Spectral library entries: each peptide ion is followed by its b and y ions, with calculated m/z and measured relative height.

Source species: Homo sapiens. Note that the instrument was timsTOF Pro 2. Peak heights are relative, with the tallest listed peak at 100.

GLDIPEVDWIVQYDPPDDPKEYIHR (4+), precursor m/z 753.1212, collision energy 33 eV
* 286.140 -> 25 b3,
* 399.224 -> 24 b4,
* 471.761 -> 33 y7 2+,
* 588.325 -> 22 y4,
* 625.319 -> 10 b6,
* 635.315 -> 57 y10 2+,
* 683.841 -> 100 y11 2+,
* 717.368 -> 20 y5,
* 724.388 -> 39 b7,
* 741.355 -> 23 y12 2+,
* 822.886 -> 77 y13 2+,
* 839.415 -> 39 b8,
* 886.916 -> 31 y14 2+,
* 936.450 -> 10 y15 2+,
* 942.516 -> 37 y7,
* 1025.494 -> 22 b9,
* 1138.578 -> 22 b10,
* 1143.545 -> 25 y18 2+,
* 1193.079 -> 41 y19 2+,
* 1366.675 -> 10 y11

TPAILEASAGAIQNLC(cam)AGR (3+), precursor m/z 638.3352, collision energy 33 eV
* 232.140 -> 25 y2,
* 270.145 -> 29 b3,
* 288.650 -> 51 y5 2+,
* 303.178 -> 66 y3,
* 383.229 -> 60 b4,
* 463.208 -> 100 y4,
* 576.292 -> 87 y5,
* 609.306 -> 11 y12 2+,
* 625.356 -> 11 b6,
* 690.335 -> 68 y6,
* 696.393 -> 29 b7,
* 783.425 -> 15 b8,
* 818.394 -> 53 y7,
* 911.483 -> 60 b10,
* 931.478 -> 13 y8,
* 982.520 -> 33 b11,
* 1059.536 -> 37 y10

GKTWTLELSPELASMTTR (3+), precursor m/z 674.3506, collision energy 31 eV
* 503.255 -> 100 y9 2+,
* 595.287 -> 56 y5,
* 666.324 -> 12 y6,
* 687.382 -> 29 b6,
* 779.408 -> 45 y7,
* 908.451 -> 11 y8,
* 929.509 -> 55 b8,
* 1005.503 -> 52 y9,
* 1016.541 -> 26 b9,
* 1092.535 -> 46 y10,
* 1242.636 -> 27 b11,
* 1426.758 -> 11 b13

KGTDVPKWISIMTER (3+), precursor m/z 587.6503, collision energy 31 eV
* 287.171 -> 17 b3,
* 304.162 -> 12 y2,
* 325.171 -> 5 y5 2+,
* 402.198 -> 16 b4,
* 405.209 -> 11 y3,
* 456.751 -> 21 b8 2+,
* 501.267 -> 63 b5,
* 513.293 -> 26 b9 2+,
* 536.250 -> 25 y4,
* 556.809 -> 17 b10 2+,
* 582.316 -> 26 y9 2+,
* 598.320 -> 12 b6,
* 630.842 -> 11 y10 2+,
* 649.334 -> 54 y5,
* 678.871 -> 17 b12 2+,
* 726.414 -> 26 b7,
* 736.366 -> 100 y6,
* 816.924 -> 28 y14 2+,
* 849.450 -> 51 y7,
* 912.494 -> 28 b8,
* 1025.578 -> 26 b9,
* 1035.529 -> 47 y8,
* 1163.624 -> 23 y9,
* 1260.677 -> 28 y10